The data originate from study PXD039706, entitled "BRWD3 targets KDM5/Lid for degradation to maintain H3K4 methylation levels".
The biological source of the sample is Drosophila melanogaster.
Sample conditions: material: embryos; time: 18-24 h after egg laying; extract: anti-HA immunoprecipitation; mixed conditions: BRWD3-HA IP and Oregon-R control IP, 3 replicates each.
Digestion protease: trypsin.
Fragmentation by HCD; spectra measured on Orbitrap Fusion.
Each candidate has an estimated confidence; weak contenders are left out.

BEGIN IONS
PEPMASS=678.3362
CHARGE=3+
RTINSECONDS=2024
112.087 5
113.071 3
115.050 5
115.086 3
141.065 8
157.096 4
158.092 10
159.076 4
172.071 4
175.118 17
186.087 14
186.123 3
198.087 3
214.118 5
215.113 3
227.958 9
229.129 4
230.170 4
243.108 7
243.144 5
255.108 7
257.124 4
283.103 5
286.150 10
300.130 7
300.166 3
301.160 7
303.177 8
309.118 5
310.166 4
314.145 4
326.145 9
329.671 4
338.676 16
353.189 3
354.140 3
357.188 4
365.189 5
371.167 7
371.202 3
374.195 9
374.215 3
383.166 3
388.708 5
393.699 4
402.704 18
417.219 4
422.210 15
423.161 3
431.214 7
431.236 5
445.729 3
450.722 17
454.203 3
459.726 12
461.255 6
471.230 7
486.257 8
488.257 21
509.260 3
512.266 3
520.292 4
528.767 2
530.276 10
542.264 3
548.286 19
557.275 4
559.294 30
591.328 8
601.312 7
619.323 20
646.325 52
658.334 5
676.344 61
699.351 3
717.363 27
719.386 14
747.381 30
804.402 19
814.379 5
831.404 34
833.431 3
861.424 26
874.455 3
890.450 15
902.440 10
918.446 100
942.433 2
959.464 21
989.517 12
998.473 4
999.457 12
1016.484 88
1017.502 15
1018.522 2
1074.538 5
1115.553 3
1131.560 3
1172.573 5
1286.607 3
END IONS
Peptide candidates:
  [TMT6plex]-GSSSAGAGGGVGGANASAGGAGAR: 99%
Error: -0.8 ppm
Share of listed intensity explained: 76%
Backbone bonds with an ion: 20 of 23
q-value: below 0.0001
Protein: Homeotic protein female sterile (fs(1)h, P13709)
Species: Drosophila melanogaster
Residues the ladder does not order: G1-S3, G22-A23
Assigned peaks:
175.12  y1
303.18  y3
374.22  y4
431.24  y5
488.26  y6
559.29  y7
646.33  y8
717.36  y9
831.40  y10
902.44  y11
959.46  y12
1016.48  y13
1115.55  y14
1172.57  y15
1286.61  y17
461.26  b3
548.29  b4
619.32  b5
676.34  b6
747.38  b7
804.40  b8
861.42  b9
918.45  b10
1074.54  b12
1131.56  b13
158.09  y1-NH3
229.13  y2-NH3
286.15  y3-NH3
357.19  y4-NH3
471.23  y6-NH3
542.26  y7-NH3
699.35  y9-H2O
814.38  y10-NH3
942.43  y12-NH3
998.47  y13-H2O
999.46  y13-NH3
530.28  b4-H2O
601.31  b5-H2O
658.33  b6-H2O
520.29  a4
591.33  a5
719.39  a7
833.43  a9
890.45  a10
115.05  internal-GG
141.07  internal-SA-H2O
157.10  internal-GV
159.08  internal-SA
172.07  internal-GGG
186.09  internal-AN
214.12  internal-GGV
243.11  internal-GAN
257.12  internal-ANA
300.13  internal-GGAN
314.15  internal-GANA
112.09  imm(R-NH3)
230.17  tag ion